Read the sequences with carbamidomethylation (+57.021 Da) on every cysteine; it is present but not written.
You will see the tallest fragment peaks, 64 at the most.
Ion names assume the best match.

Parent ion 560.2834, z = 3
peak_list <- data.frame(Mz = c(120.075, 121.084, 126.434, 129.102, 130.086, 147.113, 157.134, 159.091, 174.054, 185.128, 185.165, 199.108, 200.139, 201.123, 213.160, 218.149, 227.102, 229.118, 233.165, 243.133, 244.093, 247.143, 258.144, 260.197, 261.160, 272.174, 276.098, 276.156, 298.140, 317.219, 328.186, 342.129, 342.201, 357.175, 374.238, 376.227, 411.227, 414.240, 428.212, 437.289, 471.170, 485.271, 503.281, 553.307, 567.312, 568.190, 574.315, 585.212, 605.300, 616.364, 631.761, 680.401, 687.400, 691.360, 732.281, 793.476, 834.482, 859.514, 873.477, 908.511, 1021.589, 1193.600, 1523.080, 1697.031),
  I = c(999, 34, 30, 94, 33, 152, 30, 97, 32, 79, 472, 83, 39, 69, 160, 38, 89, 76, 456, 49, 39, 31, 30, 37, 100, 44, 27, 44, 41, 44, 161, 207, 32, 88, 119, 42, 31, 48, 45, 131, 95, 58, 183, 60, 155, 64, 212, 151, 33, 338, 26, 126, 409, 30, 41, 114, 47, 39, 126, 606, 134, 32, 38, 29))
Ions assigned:
| m/z | ion |
|---|---|
| 129.102 | y_1-H2O |
| 130.086 | y_1-NH3 |
| 147.113 | y_1 |
| 233.165 | a_2 |
| 260.197 | y_2 |
| 261.160 | b_2 |
| 342.129 | PED internal |
| 357.175 | LEN internal |
| 374.238 | y_3 |
| 428.212 | ALEN internal |
| 471.170 | PEDE internal |
| 485.271 | y_4-H2O |
| 503.281 | y_4 |
| 585.212 | PEDEN internal |
| 616.364 | y_5 |
| 687.400 | y_6 |
| 732.281 | PEDENF internal |
| 834.482 | y_7 |
Best hit: LFPEDENFALENIK [almost certain]
Mods: none
Formula: C77H115N17O25
Monoisotopic mass: 1677.8250 Da
Precursor error: +2.0 ppm
Matched intensity: 35%
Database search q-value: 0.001
Organism: Sordaria macrospora
Neutral mass: 1677.828 Da
Apparently also in the isolation window: VLDLISYVAK (2+), giving b_2 213.160, y_2 218.149, y_3 317.219, b_3 328.186, y_5 567.312, y_6 680.401, y_7 793.476, y_8 908.511, y_9 1021.589

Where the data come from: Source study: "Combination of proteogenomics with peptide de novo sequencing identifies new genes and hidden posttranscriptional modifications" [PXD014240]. Species sampled: Sordaria macrospora. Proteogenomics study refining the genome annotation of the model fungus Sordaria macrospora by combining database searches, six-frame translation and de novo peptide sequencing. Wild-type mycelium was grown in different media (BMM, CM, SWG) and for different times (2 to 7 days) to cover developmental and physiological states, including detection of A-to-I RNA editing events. Experimental condition: strain: R19027 (wild type); genotype: wild type; genome: PRJNA391581; material: mycelium; time: 7 days; medium: BMM liquid medium; method: trypsin digestion, pH 8. Peptides were generated by digestion with trypsin.